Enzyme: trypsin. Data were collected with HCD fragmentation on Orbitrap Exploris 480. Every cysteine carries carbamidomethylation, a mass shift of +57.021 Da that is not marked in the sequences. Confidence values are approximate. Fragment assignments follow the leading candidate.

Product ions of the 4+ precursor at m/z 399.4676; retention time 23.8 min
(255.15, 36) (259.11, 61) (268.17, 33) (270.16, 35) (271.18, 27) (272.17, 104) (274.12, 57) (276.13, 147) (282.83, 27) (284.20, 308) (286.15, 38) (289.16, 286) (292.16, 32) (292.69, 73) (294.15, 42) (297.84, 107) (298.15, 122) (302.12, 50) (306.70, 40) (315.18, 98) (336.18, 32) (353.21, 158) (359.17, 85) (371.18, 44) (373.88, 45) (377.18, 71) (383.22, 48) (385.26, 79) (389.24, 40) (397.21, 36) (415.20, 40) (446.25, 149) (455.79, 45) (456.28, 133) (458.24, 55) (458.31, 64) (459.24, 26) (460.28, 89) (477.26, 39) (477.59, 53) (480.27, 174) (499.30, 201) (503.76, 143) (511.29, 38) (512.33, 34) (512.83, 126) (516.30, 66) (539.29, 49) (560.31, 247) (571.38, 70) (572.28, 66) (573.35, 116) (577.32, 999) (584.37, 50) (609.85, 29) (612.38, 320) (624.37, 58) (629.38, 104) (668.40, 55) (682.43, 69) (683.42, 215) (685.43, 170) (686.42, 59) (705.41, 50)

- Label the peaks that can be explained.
  m/z 259.11: b2-NH3
m/z 274.12: internal DW-CO
m/z 276.13: b2
m/z 289.16: y5(2+)
m/z 297.84: y7(3+)
m/z 302.12: internal DW
m/z 315.18: internal WK
m/z 336.18: y8(3+)
m/z 353.21: y6(2+)
m/z 359.17: b3-H2O
m/z 373.88: y9(3+)
m/z 377.18: b3
m/z 383.22: y3
m/z 446.25: y7(2+)
m/z 458.24: b4-H2O
m/z 480.27: y4
m/z 503.76: y8(2+)
m/z 560.31: y9(2+)
m/z 577.32: y5
m/z 609.85: y10(2+)
m/z 705.41: y6

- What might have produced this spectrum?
  FQTVLDWKPPHAR (confidence 99%)

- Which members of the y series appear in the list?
  y3, y4, y5, y6, y7, y8, y9 and y10.

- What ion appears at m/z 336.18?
  You are looking at y8(3+) at m/z 336.18, which corresponds to the last 8 residues (DWKPPHAR), charge 3+.